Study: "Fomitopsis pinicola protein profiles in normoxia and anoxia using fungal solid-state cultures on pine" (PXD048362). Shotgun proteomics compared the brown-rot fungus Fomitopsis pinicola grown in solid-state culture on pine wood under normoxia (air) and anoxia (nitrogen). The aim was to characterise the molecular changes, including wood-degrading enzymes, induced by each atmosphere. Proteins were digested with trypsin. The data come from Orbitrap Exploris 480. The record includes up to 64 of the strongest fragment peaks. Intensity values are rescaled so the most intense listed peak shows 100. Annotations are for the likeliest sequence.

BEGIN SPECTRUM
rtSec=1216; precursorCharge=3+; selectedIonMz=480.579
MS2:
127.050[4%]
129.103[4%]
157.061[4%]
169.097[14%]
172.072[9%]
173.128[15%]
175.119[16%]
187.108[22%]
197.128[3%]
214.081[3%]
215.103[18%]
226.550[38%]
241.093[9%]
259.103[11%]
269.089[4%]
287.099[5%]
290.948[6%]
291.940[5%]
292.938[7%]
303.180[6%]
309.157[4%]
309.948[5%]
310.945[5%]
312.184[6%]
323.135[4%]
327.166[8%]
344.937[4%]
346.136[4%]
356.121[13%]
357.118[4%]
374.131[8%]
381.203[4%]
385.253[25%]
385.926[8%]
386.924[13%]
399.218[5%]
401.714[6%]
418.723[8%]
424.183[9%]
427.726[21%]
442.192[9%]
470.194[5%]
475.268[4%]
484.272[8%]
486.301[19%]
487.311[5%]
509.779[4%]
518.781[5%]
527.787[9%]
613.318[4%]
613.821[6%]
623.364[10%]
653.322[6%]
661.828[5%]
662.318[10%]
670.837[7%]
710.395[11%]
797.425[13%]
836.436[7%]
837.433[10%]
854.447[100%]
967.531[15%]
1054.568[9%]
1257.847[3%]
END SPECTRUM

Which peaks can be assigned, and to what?
y1: 175.119
y3: 385.253
y4: 486.301
y5: 623.364
y5++: 312.184
y6: 710.395
y7: 797.425
y7++: 399.218
y8: 854.447
y8++: 427.726
y9: 967.531
y9++: 484.272
y10: 1054.568
y10++: 527.787
y12++: 613.318
y13++: 670.837
b2: 215.103
y5-H2O++: 303.180
y8-H2O: 836.436
y8-NH3: 837.433
y8-H2O++: 418.723
y9-H2O++: 475.268
y10-H2O++: 518.781
y13-H2O++: 661.828
y13-NH3++: 662.318
a2: 187.108
internal GN: 172.072
internal GNS-H2O: 241.093
internal GNS: 259.103
internal DGN: 287.099
internal DGNS: 374.131
y12++ isotope: 613.821

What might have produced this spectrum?
VDGNSIGSSHTPIR - 99%